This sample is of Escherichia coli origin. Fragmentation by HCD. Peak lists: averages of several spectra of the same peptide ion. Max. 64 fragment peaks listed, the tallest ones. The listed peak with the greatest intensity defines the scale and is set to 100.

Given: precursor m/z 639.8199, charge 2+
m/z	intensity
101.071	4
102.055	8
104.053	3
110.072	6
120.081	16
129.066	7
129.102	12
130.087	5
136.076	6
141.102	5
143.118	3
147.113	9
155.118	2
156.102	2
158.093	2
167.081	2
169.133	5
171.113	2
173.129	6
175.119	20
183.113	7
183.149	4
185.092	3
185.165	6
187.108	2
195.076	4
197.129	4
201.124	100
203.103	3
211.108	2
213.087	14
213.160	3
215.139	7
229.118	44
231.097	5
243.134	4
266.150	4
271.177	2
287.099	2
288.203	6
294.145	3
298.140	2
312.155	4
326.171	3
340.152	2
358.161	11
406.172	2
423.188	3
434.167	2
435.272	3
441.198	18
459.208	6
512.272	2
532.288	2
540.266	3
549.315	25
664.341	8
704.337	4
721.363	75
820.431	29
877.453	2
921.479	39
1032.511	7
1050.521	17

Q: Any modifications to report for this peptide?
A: Nope.

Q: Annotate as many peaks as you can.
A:
m/z 175.119: y1
m/z 288.203: y2
m/z 435.272: y3
m/z 549.315: y4
m/z 664.341: y5
m/z 721.363: y6
m/z 820.431: y7
m/z 921.479: y8
m/z 1050.521: y9
m/z 229.118: b2
m/z 358.161: b3
m/z 459.208: b4
m/z 158.093: y1-NH3
m/z 271.177: y2-NH3
m/z 532.288: y4-NH3
m/z 704.337: y6-NH3
m/z 1032.511: y9-H2O
m/z 211.108: b2-H2O
m/z 340.152: b3-H2O
m/z 441.198: b4-H2O
m/z 540.266: b5-H2O
m/z 201.124: a2
m/z 203.103: ET-CO internal
m/z 213.087: ET-H2O internal
m/z 215.139: LE-CO internal
m/z 231.097: ET internal
m/z 243.134: LE internal
m/z 287.099: GDN internal
m/z 434.167: GDNF internal
m/z 102.055: imm(E)
m/z 120.081: imm(F)

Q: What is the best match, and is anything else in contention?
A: DLETVGDNFLR
Confidence in the match: near certain
Next best: -